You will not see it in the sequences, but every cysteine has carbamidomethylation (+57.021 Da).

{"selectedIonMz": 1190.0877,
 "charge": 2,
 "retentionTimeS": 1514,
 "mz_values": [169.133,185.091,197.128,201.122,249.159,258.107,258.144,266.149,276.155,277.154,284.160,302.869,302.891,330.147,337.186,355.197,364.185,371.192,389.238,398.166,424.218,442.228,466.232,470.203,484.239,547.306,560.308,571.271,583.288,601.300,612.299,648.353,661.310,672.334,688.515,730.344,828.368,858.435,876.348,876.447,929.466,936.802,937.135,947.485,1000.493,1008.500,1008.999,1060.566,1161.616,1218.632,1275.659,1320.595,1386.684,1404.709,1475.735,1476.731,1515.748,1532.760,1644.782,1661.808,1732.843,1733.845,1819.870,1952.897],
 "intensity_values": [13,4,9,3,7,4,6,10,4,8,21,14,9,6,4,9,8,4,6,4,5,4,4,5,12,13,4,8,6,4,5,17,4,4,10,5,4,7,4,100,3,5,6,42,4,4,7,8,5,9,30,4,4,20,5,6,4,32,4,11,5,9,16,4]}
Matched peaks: 169.133 is int(PV-CO), 185.091 is int(SP), 197.128 is int(PV), 201.122 is int(LS), 249.159 is a2, 258.107 is int(AEG), 258.144 is y2-H2O, 266.149 is int(SPV-H2O), 276.155 is y2, 277.154 is b2, 284.160 is int(SPV), 330.147 is int(PMT), 355.197 is int(PVSA), 364.185 is b3, 371.192 is int(SPVS), 389.238 is y3, 484.239 is int(PVSAE), 547.306 is y5, 560.308 is b5, 601.300 is int(PMTGTI), 648.353 is y6, 858.435 is y8-H2O, 876.447 is y8, 929.466 is y9-H2O, 947.485 is y9, 1008.500 is y21++, 1008.999 is y21++ M+1, 1060.566 is y10, 1161.616 is y11, 1218.632 is y12, 1275.659 is y13, 1386.684 is y14-H2O, 1404.709 is y14, 1475.735 is y15, 1476.731 is y15 M+1, 1515.748 is y16-NH3, 1532.760 is y16, 1644.782 is y17-NH3, 1661.808 is y17, 1732.843 is y18, 1733.845 is y18 M+1, 1819.870 is y19
Suggested sequence: YLSPVSAEGAQ(+0.98)GGTIAPMTGTIEK - confident
Chemical formula: C103H167N25O37S | Mass error: -2.8 ppm | Matched intensity: 80% | Bond coverage: 18 of 23 | From protein: Methylcrotonoyl-CoA carboxylase subunit alpha, mitochondrial (Mccc1, Q99MR8) | Location: 632-655 | Observed mass: 2378.161 Da

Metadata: Species sampled: Mus musculus. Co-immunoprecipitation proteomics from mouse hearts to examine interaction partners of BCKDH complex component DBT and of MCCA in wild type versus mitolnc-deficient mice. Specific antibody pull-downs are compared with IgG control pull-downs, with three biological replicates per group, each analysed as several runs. Conditions of this sample: genotype: wild type; treatment: anti-MCCA antibody pull-down. Peptides were generated by digestion with trypsin. The spectra come from Q Exactive, and fragmentation was by HCD.